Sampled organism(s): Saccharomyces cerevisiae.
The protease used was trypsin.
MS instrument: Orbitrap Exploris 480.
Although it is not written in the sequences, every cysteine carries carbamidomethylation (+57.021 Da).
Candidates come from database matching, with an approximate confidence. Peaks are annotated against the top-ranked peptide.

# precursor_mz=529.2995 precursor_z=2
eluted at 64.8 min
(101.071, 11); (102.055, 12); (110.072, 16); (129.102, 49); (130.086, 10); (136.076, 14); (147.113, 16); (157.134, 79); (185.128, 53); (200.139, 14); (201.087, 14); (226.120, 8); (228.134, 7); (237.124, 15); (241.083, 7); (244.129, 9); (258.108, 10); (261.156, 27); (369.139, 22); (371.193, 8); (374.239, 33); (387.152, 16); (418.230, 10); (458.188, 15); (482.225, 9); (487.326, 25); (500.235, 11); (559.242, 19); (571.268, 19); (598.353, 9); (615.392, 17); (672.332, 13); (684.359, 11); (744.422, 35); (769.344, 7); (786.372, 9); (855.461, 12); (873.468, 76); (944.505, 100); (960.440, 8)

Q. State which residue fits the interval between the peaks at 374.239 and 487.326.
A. For a gap of 113.087, the match is leucine or isoleucine (L/I), with residue mass 113.084.

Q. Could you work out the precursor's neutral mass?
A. 1056.584 Da, which is the difference m/z − 1.00728 multiplied by 2.

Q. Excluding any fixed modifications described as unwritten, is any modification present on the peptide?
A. None to report.

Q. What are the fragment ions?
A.
  101.071 Q immonium
  102.055 E immonium
  129.102 y(1)-H2O
  130.086 y(1)-NH3
  147.113 y(1)
  157.134 a(2)
  185.128 b(2)
  200.139 int. LN-CO
  201.087 int. AE
  228.134 int. LN
  244.129 y(2)-NH3
  258.108 int. EQ
  261.156 y(2)
  369.139 int. EEQ-H2O
  371.193 int. EQI
  374.239 y(3)
  387.152 int. EEQ
  458.188 int. AEEQ
  487.326 y(4)
  500.235 int. EEQI
  571.268 b(5)
  598.353 y(5)-NH3
  684.359 b(6)
  744.422 y(6)
  855.461 y(7)-H2O
  873.468 y(7)
  944.505 y(8)

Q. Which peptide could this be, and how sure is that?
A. IAEEQILNK (very high, 99%)

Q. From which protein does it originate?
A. Succinate dehydrogenase [ubiquinone] cytochrome b subunit, mitochondrial (SDH3, P33421), residues 62 to 70.

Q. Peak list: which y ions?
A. y1, y2, y3, y4, y6, y7 and y8.

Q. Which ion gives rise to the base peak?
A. It is y(8) at m/z 944.505: the last 8 residues (AEEQILNK), charge 1+.

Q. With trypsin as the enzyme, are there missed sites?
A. Zero missed sites.